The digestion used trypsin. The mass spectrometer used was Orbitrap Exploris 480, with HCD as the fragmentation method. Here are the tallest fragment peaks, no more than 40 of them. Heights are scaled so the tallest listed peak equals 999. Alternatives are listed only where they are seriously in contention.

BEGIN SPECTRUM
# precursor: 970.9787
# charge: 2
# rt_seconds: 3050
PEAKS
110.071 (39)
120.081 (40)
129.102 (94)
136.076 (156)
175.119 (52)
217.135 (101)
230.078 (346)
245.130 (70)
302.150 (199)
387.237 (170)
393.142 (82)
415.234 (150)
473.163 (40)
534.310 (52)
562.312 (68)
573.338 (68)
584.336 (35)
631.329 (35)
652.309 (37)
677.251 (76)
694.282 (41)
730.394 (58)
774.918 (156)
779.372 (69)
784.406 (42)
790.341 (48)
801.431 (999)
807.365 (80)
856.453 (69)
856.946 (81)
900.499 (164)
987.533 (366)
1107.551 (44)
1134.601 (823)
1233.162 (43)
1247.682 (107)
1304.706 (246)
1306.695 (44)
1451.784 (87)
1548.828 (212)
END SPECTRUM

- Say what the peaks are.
  - y1, 175.119
- y5, 573.338
- y7, 801.431
- y8, 900.499
- y9, 987.533
- y10, 1134.601
- y11, 1247.682
- y12, 1304.706
- y13, 1451.784
- y14, 1548.828
- y14++, 774.918
- y15++, 856.453
- b2, 230.078
- b3, 393.142
- b6, 694.282
- b7, 807.365
- y7-NH3, 784.406
- b4-NH3, 473.163
- b7-NH3, 790.341
- a7, 779.372
- int. PF-CO, 217.135
- int. PF, 245.130
- int. PFG, 302.150
- int. PFGI, 415.234
- immonium F, 120.081
- immonium Y, 136.076

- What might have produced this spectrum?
  DNYPFGIFSVPMGEIVR
Confidence: high

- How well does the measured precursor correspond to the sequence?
  With a calculated m/z of 970.9824, the error comes to -3.8 ppm.